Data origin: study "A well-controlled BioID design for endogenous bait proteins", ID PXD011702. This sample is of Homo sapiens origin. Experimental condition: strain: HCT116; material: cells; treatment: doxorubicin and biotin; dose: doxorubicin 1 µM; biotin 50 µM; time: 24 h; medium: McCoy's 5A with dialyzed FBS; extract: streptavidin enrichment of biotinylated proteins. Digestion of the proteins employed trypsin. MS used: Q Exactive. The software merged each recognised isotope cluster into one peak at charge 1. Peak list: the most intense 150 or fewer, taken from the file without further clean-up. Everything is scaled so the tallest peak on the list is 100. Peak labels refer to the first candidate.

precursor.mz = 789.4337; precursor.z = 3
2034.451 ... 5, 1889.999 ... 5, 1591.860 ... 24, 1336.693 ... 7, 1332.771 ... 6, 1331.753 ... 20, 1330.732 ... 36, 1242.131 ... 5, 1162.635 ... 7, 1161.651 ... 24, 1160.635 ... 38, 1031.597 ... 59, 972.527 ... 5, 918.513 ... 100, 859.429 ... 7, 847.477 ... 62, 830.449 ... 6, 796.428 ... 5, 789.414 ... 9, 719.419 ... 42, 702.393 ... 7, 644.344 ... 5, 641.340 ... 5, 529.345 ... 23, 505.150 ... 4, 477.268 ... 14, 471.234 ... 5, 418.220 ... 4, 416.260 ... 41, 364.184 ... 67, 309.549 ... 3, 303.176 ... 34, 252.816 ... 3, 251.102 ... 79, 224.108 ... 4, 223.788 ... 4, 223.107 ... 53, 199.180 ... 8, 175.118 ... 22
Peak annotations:
175.118 → y1 +R
303.176 → y2 +Q
416.260 → y3 +I
529.345 → y4 +L
719.419 → y5 +W(+3.99)
847.477 → y6 +Q
918.513 → y7 +A
1031.597 → y8 +L
1160.635 → y9 +E
1330.732 → y11 +GL
1591.860 → y14 +GGF
796.428 → y14 2+
1889.999 → y18
251.102 → b2 +SY
364.184 → b3 +I
477.268 → b4 +I
702.393 → y5-NH3
830.449 → y6-NH3
644.344 → b7-H2O
223.107 → a2
224.108 → a2 iso1
Peptide matches:
1) SYIIAGGLGGFGLELAQW(+3.99)LIQR 90%
Modified residues: oxidation to kynurenine on W18; Precursor mass error: -0.1 ppm; Protein: Fatty acid synthase (FASN, P49327); Protein's organism: Homo sapiens; Precursor neutral mass: 2365.279 Da; Residues whose order the peaks leave open: S1-Y2, A5-L8, G9-F11, G12-L13